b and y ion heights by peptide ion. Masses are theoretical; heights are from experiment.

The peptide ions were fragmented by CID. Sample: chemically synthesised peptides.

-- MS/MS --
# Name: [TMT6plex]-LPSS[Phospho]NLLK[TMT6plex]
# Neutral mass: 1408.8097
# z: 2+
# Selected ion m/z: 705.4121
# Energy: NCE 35
# m/z | Abund | label
343.2543 | 100 | b1
358.7470 | 2 | y4++
376.2757 | 47 | y1
485.7622 | 6 | y6++
489.3598 | 24 | y2
527.3391 | 5 | b3
534.2886 | 8 | y7++
602.4438 | 10 | y3
694.3374 | 3 | b4
716.4868 | 45 | y4
808.3804 | 3 | b5
883.4852 | 4 | y5
921.4644 | 9 | b6
970.5172 | 38 | y6
1034.5485 | 17 | b7
1067.5699 | 68 | y7

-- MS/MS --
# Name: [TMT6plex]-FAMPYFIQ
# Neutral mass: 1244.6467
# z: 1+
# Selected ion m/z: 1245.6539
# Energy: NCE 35
# m/z | Abund | label
377.2386 | 4 | b1
448.2757 | 15 | b2
579.3162 | 43 | b3
667.3450 | 9 | y5
676.3690 | 2 | b4
798.3855 | 4 | y6
839.4323 | 19 | b5
986.5007 | 67 | b6
1099.5848 | 100 | b7

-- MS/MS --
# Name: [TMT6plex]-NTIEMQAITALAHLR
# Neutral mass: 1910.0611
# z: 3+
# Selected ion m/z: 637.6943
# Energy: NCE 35
# m/z | Abund | label
248.6532 | 2 | y4++
288.2030 | 9 | y2
305.1952 | 3 | y5++
340.7137 | 5 | y6++
344.2131 | 5 | b1
391.2376 | 19 | y7++
425.2619 | 36 | y3
445.2608 | 6 | b2
447.7796 | 14 | y8++
483.2982 | 12 | y9++
496.2990 | 58 | y4
547.3275 | 16 | y10++
558.3448 | 31 | b3
609.3831 | 78 | y5
612.8477 | 23 | y11++
677.3690 | 5 | y12++
680.4202 | 45 | y6
687.3875 | 78 | b4
733.9110 | 3 | y13++
781.4679 | 100 | y7
784.4349 | 3 | y14++
812.4399 | 22 | b13++
818.4280 | 19 | b5
868.9820 | 20 | b14++
894.5519 | 28 | y8
946.4865 | 14 | b6
965.5891 | 20 | y9
1017.5236 | 31 | b7
1093.6477 | 2 | y10
1130.6077 | 8 | b8
1231.6554 | 2 | b9
1486.8137 | 2 | b12

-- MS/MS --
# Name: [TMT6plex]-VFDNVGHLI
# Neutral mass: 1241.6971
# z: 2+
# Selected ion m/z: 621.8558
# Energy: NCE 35
# m/z | Abund | label
382.2449 | 2 | y3
439.2664 | 2 | y4
499.7665 | 100 | b7++
556.3085 | 67 | b8++
591.3340 | 7 | b3
652.3777 | 3 | y6
705.3769 | 2 | b4
804.4453 | 8 | b5
861.4668 | 16 | b6
998.5257 | 3 | b7

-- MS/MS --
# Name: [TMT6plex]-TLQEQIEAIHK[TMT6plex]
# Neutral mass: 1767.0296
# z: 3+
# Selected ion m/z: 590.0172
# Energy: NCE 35
# m/z | Abund | label
257.1710 | 32 | y2++
313.7130 | 13 | y3++
331.2179 | 2 | b1
349.2315 | 11 | y4++
376.2757 | 48 | y1
413.7528 | 7 | y5++
444.3019 | 7 | b2
470.2949 | 4 | y6++
513.3347 | 100 | y2
534.3242 | 3 | y7++
572.3605 | 56 | b3
626.4187 | 24 | y3
696.8879 | 17 | b10++
697.4558 | 31 | y4
701.4031 | 13 | b4
719.4168 | 3 | y10++
826.4984 | 13 | y5
829.4617 | 45 | b5
939.5825 | 2 | y6
942.5458 | 9 | b6
1071.5884 | 9 | b7
1142.6255 | 19 | b8
1255.7096 | 14 | b9

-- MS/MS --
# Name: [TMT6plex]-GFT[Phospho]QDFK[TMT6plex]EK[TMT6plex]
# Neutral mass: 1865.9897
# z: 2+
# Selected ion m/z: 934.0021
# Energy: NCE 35
# m/z | Abund | label
287.1917 | 3 | b1
376.2757 | 21 | y1
434.2601 | 7 | b2
505.3183 | 16 | y2
562.8394 | 1 | y5++
615.2741 | 6 | b3
626.8687 | 7 | y6++
717.3757 | 2 | y7++
743.3327 | 7 | b4
746.3679 | 18 | b8++
790.9099 | 3 | y8++
858.3596 | 59 | b5
862.5762 | 45 | y3
1005.4280 | 8 | b6
1009.6447 | 100 | y4
1124.6716 | 20 | y5
1252.7301 | 60 | y6
1362.6859 | 4 | b7
1433.7441 | 2 | y7
1491.7285 | 13 | b8

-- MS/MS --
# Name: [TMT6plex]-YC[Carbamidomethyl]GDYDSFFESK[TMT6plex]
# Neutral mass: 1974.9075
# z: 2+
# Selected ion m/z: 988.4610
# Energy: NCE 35
# m/z | Abund | label
376.2757 | 21 | y1
393.2336 | 14 | b1
463.3078 | 31 | y2
553.2642 | 11 | b2
592.3503 | 12 | y3
610.2856 | 5 | b3
626.3084 | 1 | y8++
725.3126 | 100 | b4
739.4188 | 21 | y4
886.4872 | 10 | y5
888.3759 | 9 | b5
973.5192 | 92 | y6
1003.4029 | 97 | b6
1088.5461 | 13 | y7
1090.4349 | 8 | b7
1237.5033 | 9 | b8
1251.6095 | 75 | y8
1366.6365 | 6 | y9
1384.5718 | 12 | b9
1423.6578 | 15 | y10
1513.6143 | 33 | b10
1583.6886 | 20 | y11
1600.6464 | 7 | b11

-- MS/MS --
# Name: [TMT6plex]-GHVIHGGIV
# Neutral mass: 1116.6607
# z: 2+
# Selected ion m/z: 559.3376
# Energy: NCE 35
# m/z | Abund | label
345.2133 | 1 | y4
387.2346 | 22 | b5++
416.2454 | 16 | y8++
424.2506 | 5 | b2
444.2561 | 68 | b7++
482.2722 | 17 | y5
500.7981 | 100 | b8++
523.3190 | 15 | b3
595.3562 | 3 | y6
636.4031 | 37 | b4
773.4620 | 9 | b5